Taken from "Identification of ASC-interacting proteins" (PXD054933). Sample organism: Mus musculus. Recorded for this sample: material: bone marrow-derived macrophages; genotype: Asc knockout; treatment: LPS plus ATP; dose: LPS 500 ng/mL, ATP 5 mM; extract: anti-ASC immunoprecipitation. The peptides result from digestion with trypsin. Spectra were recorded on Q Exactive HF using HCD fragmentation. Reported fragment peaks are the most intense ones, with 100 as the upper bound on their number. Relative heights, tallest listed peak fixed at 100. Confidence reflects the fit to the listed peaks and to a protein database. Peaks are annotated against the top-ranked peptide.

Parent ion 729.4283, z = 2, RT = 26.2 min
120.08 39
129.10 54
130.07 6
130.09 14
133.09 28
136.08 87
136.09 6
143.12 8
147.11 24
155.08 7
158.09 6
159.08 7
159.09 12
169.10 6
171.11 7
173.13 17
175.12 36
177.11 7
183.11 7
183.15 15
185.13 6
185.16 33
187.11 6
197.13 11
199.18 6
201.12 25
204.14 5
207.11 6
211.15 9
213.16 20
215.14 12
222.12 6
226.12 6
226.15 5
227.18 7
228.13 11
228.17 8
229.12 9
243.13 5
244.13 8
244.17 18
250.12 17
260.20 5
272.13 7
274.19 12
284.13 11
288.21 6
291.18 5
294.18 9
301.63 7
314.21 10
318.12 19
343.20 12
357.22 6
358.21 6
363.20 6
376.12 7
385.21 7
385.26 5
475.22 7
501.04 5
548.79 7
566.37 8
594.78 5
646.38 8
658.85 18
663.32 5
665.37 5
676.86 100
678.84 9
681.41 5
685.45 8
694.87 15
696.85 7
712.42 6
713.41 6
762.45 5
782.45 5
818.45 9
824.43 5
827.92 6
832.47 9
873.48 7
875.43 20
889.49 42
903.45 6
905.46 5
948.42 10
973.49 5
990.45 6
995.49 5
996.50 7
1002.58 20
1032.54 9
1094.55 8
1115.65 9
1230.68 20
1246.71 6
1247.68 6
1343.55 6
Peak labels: 175.12 = y1, 646.38 = y6, 832.47 = y7, 889.49 = y8, 1002.58 = y9, 1115.65 = y10, 1230.68 = y11, 228.17 = b2, 343.20 = b3, 158.09 = y1-17, 211.15 = b2-17, 159.09 = W immonium
Candidate sequences:
  VKDLLGWVSTLAR	confident
PTMs: none
Theoretical neutral mass: 1456.8402 Da
Mass error: +1.3 ppm
Matched intensity: 16%
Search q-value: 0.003
Protein match: Microtubule-actin cross-linking factor 1, isoforms 1/2/3/4 (Macf1, Q9QXZ0)
Species: Mus musculus
Stretches of unproven order: V1-K2, V8-A12